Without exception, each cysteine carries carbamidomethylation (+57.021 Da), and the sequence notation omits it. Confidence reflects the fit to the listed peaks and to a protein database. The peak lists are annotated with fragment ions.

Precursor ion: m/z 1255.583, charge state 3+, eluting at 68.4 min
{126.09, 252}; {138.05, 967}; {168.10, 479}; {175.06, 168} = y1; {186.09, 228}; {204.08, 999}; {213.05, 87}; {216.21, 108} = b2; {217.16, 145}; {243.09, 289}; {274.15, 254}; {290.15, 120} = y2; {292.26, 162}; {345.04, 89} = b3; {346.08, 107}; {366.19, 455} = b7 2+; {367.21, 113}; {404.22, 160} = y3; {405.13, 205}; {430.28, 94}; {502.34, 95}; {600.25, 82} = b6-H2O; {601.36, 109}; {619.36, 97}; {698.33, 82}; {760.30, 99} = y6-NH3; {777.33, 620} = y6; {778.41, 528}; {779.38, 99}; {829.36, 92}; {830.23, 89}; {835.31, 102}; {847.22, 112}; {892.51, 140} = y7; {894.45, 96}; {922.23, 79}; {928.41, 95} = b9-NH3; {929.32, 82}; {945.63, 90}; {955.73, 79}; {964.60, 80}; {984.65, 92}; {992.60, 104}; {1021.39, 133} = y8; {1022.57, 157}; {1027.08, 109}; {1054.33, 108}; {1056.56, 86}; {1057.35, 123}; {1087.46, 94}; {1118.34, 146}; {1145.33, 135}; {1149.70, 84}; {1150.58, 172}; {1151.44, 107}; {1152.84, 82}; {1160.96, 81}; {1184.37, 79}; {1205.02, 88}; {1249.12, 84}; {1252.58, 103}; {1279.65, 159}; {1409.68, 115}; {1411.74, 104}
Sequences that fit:
* SQETGDLDVGGLQETDKIIEVEEEQEDPYLNDR with an M+1 precursor [40%]
* SQ[Deamidated]ETGDLDVGGLQETDKIIEVEEEQEDPYLNDR [35%]
* SQETGDLDVGGLQETDKIIEVEEEQ[Deamidated]EDPYLNDR [10%]
Taxon: Homo sapiens; Precursor neutral mass: 3763.727 Da (M+1 peak)

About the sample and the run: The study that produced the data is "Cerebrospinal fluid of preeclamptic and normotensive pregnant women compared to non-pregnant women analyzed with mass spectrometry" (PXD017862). Species: Homo sapiens. Sample details: material: cerebrospinal fluid. The proteins were cleaved with trypsin. The spectra come from Orbitrap Fusion Lumos, and fragmentation was by HCD. Fragment tolerance: 0.5 m/z.